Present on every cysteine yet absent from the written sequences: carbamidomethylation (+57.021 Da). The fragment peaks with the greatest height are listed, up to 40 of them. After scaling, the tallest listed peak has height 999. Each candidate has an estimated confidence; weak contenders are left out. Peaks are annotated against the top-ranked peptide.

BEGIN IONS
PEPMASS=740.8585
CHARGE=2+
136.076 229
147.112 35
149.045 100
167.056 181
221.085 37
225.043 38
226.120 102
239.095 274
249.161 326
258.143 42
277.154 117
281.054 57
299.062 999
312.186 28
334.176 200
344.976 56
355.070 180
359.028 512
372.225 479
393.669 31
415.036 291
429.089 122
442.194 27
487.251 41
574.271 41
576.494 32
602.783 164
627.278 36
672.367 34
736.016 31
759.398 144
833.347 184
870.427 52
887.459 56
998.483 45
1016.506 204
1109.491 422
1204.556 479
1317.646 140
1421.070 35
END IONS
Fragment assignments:
147.11 → y(1)
372.23 → y(3)
487.25 → y(4)
672.37 → y(6)
759.40 → y(7)
887.46 → y(8)
1016.51 → y(9)
574.27 → y(10)++
1204.56 → y(11)
602.78 → y(11)++
1317.65 → y(12)
277.15 → b(2)
334.18 → b(3)
1109.49 → b(10)
258.14 → y(2)-NH3
870.43 → y(8)-NH3
998.48 → y(9)-H2O
249.16 → a(2)
226.12 → int PQ
136.08 → immonium Y
Peptide: YLGMEQSGKDPQK
Chance of being right: 0.99
Calculated monoisotopic mass: 1479.7028 Da; Precursor error: -0.2 ppm; Backbone bonds with an ion: 10 of 12; Neutral mass: 1479.702 Da

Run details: The study covers Spodoptera frugiperda and Trichoplusia ni. Recorded for this sample: strain: High Five; material: cells; extract: tryptic peptides, high pH reversed-phase prefractionated; method: MaxQuant Andromeda peak list, HCD FTMS. Peptides were produced with trypsin as the protease. Fragment peaks have been charge-reduced to 1+ wherever their charge could be determined.